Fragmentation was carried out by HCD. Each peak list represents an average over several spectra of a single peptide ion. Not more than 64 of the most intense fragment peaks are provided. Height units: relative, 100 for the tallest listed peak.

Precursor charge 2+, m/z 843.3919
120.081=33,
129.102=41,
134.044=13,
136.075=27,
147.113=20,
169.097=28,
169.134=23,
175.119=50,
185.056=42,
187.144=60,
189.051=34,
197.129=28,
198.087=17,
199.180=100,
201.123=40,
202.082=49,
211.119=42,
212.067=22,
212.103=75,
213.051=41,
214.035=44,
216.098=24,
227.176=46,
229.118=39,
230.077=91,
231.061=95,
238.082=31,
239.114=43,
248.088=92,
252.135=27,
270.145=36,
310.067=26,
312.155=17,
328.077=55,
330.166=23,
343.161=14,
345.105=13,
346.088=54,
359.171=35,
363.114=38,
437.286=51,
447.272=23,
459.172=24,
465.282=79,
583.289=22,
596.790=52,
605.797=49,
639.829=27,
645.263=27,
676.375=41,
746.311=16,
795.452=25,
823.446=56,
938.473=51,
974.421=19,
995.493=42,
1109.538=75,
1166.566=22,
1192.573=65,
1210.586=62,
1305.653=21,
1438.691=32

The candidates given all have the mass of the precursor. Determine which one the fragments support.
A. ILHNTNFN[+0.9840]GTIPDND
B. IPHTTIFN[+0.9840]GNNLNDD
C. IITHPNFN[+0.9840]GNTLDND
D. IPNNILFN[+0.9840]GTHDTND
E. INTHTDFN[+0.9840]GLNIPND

The answer is IITHPNFN[+0.9840]GNTLDND, option C. b and y ions with a match: 5 for A, 4 for B, 13 for C, 3 for D and 3 for E.

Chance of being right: 99%
Fragment ions: [(199.180, "a2"), (231.061, "y2-NH3"), (248.088, "y2"), (230.077, "y2-H2O"), (465.282, "b4"), (212.103, "internal PN"), (1109.538, "b10"), (1192.573, "b11-H2O"), (1210.586, "b11"), (823.446, "b7"), (346.088, "y3-NH3"), (596.790, "b11-H2O²⁺"), (437.286, "a4"), (938.473, "b8"), (605.797, "b11²⁺"), (227.176, "b2"), (239.114, "internal TH"), (995.493, "b9"), (211.119, "internal TH-CO"), (676.375, "b6"), (201.123, "internal LD-CO"), (229.118, "internal LD"), (363.114, "y3"), (359.171, "internal PNF"), (120.081, "imm(F)"), (1438.691, "b13"), (645.263, "internal PNFN[+0.9840]GN"), (795.452, "a7"), (216.098, "internal NT"), (459.172, "y4-NH3"), (447.272, "b4-H2O"), (330.166, "internal TLD"), (1305.653, "b12-H2O"), (312.155, "internal TLD-H2O"), (198.087, "internal NT-H2O"), (343.161, "internal LDN"), (345.105, "y3-H2O"), (134.044, "y1")]